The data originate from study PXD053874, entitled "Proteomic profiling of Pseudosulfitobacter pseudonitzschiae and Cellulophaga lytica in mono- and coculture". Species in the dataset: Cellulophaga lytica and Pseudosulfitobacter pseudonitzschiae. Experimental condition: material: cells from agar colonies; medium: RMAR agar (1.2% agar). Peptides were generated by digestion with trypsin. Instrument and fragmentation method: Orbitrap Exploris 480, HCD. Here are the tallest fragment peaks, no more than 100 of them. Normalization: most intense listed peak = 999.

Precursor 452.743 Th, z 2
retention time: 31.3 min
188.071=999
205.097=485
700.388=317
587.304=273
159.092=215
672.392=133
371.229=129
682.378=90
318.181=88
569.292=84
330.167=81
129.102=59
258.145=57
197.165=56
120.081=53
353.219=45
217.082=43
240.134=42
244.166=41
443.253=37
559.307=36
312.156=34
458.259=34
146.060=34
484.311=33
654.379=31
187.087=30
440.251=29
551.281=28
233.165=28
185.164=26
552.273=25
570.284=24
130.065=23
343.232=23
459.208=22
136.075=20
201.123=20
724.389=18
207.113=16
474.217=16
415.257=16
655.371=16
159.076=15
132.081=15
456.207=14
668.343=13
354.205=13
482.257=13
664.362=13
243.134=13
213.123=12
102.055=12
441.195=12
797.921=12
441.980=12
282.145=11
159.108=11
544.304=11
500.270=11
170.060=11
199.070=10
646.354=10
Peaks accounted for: 205.097 y1 +W; 318.181 y2 +L; 258.145 b2 +KE; 371.229 b3 +I; 458.259 b4 +S; 587.304 b5 +E; 700.388 b6 +L; 187.087 y1-H2O; 240.134 b2-H2O; 353.219 b3-H2O; 354.205 b3-NH3; 440.251 b4-H2O; 569.292 b5-H2O; 682.378 b6-H2O; 343.232 a3; 559.307 a5; 672.392 a6; 199.070 internal SE-H2O; 201.123 internal IS; 217.082 internal SE; 243.134 internal EI; 312.156 internal EIS-H2O; 330.167 internal EIS; 443.253 internal ISEL; 459.208 internal EISE; 102.055 immonium E; 159.092 immonium W
Assignment: KEISELW
Confidence: 99%
Also possible: none
Modified residues: none; Formula: C42H65N9O13; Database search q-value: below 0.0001; Taxon: Cellulophaga lytica